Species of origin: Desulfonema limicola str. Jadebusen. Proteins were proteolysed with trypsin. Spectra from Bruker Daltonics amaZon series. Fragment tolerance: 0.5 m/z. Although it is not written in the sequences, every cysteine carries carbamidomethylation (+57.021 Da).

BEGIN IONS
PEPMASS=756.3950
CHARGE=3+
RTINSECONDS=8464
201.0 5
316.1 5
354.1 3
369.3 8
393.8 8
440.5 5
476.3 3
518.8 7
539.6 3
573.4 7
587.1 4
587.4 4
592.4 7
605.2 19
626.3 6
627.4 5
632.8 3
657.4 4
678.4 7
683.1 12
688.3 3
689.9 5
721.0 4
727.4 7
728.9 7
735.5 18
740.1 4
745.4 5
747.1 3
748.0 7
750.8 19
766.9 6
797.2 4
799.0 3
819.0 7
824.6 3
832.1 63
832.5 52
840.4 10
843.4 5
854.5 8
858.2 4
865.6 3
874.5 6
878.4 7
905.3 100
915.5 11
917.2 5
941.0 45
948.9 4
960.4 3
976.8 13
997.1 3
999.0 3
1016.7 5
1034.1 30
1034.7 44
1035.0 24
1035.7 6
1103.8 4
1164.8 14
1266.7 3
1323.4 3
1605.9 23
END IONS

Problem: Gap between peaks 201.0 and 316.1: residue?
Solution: The residue matching the gap of 115.1 is aspartate (D), residue mass 115.0.

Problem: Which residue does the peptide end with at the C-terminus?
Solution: Arginine, symbol R.

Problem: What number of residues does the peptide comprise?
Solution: Residue count: 22.

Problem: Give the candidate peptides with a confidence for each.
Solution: {"SLDAAFGQIISGAGDKPYSITR": "99%"}

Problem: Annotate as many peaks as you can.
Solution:
476.3	y(4)
1164.8	y(11)
626.3	y(12)++
683.1	y(13)++
1605.9	y(15)
832.1	y(16)++
905.3	y(17)++
941.0	y(18)++
976.8	y(19)++
1034.1	y(20)++
201.0	b(2)
316.1	b(3)
605.2	b(6)
1016.7	b(10)
1103.8	b(11)
369.3	b(4)-H2O
587.4	b(6)-H2O
750.8	precursor-H2O+++

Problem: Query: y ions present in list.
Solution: y4, y11, y12, y13, y15, y16, y17, y18, y19 and y20.

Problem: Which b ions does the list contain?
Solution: b2, b3, b6, b10 and b11.

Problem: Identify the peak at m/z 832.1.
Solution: That peak, m/z 832.1, is y(16)++: the last 16 residues (GQIISGAGDKPYSITR), charge 2+.